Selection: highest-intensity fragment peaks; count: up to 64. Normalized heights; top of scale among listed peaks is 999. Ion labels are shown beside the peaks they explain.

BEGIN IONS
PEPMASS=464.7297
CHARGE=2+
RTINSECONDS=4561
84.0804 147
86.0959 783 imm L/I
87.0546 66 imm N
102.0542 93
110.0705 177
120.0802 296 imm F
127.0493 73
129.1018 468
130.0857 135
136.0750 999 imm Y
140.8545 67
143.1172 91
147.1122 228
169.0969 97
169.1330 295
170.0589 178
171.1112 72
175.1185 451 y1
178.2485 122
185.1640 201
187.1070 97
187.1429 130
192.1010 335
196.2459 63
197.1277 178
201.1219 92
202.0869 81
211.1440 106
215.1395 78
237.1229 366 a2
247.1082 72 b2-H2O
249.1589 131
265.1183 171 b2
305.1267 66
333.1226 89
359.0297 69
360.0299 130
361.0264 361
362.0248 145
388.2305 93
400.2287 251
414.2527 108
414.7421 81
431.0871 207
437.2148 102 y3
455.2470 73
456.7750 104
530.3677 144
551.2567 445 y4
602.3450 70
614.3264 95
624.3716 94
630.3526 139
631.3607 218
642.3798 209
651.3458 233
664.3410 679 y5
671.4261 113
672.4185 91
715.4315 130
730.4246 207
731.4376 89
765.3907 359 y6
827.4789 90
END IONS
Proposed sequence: YTINFDR
Confidence: probable, 95%
Modified residues: none
Explained intensity: 39%

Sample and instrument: Sample conditions: organism: Saccharomyces cerevisiae. For digestion, trypsin was used. MS/MS fragmentation: HCD.